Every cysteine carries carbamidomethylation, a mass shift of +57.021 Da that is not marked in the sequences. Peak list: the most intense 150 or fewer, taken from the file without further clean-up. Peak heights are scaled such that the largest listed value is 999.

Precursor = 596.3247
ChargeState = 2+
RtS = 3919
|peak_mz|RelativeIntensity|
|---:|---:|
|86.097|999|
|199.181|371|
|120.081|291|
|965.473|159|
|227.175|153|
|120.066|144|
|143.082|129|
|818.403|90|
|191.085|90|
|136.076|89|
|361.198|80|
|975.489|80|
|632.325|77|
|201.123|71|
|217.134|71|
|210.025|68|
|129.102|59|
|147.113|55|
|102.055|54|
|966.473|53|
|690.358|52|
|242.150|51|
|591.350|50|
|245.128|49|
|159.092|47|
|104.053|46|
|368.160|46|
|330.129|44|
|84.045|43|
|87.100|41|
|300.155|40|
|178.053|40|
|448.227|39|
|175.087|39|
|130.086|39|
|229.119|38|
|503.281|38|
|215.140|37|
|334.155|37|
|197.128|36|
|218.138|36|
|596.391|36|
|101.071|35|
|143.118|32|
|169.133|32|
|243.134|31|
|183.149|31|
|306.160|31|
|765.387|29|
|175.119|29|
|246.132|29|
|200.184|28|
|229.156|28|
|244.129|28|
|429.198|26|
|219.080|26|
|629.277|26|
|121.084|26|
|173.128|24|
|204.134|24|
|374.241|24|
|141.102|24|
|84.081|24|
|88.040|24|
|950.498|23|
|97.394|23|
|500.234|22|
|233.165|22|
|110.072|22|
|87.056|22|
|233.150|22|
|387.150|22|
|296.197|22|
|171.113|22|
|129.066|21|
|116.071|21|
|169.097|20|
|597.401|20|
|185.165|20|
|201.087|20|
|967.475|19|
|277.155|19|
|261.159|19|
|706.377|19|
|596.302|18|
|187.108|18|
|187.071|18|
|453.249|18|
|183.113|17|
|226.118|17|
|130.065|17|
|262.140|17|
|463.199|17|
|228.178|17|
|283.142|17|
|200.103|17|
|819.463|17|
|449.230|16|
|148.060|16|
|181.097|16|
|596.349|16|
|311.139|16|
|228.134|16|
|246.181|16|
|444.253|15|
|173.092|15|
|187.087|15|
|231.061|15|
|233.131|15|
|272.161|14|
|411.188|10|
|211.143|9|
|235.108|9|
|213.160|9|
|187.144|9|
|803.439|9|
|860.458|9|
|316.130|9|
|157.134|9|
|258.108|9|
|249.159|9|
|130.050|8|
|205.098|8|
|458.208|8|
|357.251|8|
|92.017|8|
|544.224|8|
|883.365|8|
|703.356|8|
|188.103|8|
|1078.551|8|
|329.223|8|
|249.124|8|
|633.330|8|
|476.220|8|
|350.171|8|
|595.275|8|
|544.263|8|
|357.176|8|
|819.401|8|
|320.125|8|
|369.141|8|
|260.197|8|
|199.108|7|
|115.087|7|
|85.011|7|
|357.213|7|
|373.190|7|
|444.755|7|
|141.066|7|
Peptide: IIFWEEQVK
Reliability: confident
Modifications: none | Molecular formula: C58H86N12O15 | Precursor mass error: +1.1 ppm | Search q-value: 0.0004 | Protein's organism: Porites lobata | Neutral mass: 1190.635 Da
Assignments: 147.113 -> y1+ | 246.181 -> y2+ | 503.281 -> y4+ | 632.325 -> y5+ | 965.473 -> y7+ | 1078.551 -> y8+ | 227.175 -> b2+ | 374.241 -> b3+ | 818.403 -> b6+ | 129.102 -> y1-H2O+ | 130.086 -> y1-NH3+ | 229.156 -> y2-NH3+ | 357.213 -> y3-NH3+ | 199.181 -> a2+ | 228.134 -> internal QV | 233.165 -> internal IF-CO | 258.108 -> internal EQ | 261.159 -> internal IF | 306.160 -> internal FW-CO | 316.130 -> internal WE | 334.155 -> internal FW | 357.176 -> internal EQV | 369.141 -> internal EEQ-H2O | 387.150 -> internal EEQ | 463.199 -> internal FWE | 84.045 -> E-H2O immonium | 84.081 -> K-NH3 immonium | 86.097 -> L/I immonium | 101.071 -> Q immonium | 102.055 -> E immonium | 120.081 -> F immonium | 159.092 -> W immonium | 87.100 -> L/I immonium 13C | 121.084 -> F immonium 13C | 200.184 -> a2+ 13C | 228.178 -> b2+ 13C | 633.330 -> y5+ 13C | 819.401 -> b6+ 13C | 966.473 -> y7+ 13C | 967.475 -> y7+ 13C2
Likely co-fragmented peptide: AGIMLDPTFVK (2+), giving 129.066 -> b2+ | 242.150 -> b3+ | 373.190 -> b4+ | 591.350 -> y5+ | 706.377 -> y6+ | 819.463 -> y7+ | 950.498 -> y8+

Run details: Source species: Porites lobata. Proteins were subjected to digestion with trypsin. The spectra come from Q Exactive, and fragmentation was by HCD.